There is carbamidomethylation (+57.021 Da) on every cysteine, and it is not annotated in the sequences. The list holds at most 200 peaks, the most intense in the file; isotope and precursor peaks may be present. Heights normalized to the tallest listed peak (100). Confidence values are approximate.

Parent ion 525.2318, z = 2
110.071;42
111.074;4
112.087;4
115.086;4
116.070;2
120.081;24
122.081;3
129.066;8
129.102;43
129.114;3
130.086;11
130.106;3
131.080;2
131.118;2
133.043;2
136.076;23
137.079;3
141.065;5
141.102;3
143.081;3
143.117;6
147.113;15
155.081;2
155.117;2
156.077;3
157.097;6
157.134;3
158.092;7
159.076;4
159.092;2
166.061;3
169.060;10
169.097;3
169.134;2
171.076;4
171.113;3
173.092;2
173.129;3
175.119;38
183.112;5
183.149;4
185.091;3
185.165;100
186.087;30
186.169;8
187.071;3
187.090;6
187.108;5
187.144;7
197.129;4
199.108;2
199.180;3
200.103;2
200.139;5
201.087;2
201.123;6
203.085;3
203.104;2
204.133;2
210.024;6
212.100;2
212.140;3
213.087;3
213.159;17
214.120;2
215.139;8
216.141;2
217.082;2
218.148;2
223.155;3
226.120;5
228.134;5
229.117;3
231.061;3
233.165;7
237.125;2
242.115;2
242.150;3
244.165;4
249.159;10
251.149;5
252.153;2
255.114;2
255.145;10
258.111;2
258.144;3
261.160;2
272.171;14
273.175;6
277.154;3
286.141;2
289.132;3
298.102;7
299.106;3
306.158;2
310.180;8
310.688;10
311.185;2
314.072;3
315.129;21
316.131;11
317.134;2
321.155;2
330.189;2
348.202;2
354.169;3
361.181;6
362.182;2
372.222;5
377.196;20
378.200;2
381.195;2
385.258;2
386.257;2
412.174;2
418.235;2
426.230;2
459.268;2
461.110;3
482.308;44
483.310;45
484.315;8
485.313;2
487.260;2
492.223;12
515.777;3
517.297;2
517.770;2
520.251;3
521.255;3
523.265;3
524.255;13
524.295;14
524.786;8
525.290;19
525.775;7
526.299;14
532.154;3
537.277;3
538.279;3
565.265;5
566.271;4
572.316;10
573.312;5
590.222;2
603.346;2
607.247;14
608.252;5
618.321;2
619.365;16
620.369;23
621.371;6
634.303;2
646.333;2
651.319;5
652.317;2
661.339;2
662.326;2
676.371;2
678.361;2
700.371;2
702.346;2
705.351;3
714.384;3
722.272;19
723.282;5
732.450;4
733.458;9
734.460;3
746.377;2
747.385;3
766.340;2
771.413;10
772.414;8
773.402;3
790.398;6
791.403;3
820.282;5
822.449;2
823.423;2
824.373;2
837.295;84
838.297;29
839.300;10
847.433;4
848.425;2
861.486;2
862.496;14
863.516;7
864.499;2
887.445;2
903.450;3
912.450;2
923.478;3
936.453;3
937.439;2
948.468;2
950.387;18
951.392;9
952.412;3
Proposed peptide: VIDDDDAMR, probability 0.99
Modifications: none
Chemical formula: C41H68N12O18S
Precursor error: -0.5 ppm
Explained intensity: 30%
Bonds covered: 8 of 8
Order not fixed by the main ion series: none
Fragment matches:
112.087  R-NH3 immonium
129.114  R immonium
158.092  y(1)-NH3
175.119  y(1)
185.165  a(2)
186.169  a(2) 13C
213.159  b(2)
289.132  y(2)-NH3
306.158  y(2)
310.180  b(3)-H2O
311.185  b(3)-H2O 13C
377.196  y(3)
378.200  y(3) 13C
492.223  y(4)
590.222  y(5)-NH3
607.247  y(5)
608.252  y(5) 13C
722.272  y(6)
820.282  y(7)-NH3
837.295  y(7)
838.297  y(7) 13C
839.300  y(7) 13C2
950.387  y(8)
951.392  y(8) 13C
Probable second peptide in the scan: GQEIHPIPR (2+, m/z 523.79): b(2) 186.087, y(2) 272.171, b(3) 315.129, y(3) 385.258, y(4) 482.308, y(5) 619.365, b(6) 662.326, y(6) 732.450

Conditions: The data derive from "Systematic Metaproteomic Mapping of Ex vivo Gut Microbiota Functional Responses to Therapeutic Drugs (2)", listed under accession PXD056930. Conditions of this sample: organism: human gut metagenome; material: feces (ex vivo cultured gut microbiota). The peptides result from digestion with trypsin. Setup: Orbitrap Exploris 480, HCD.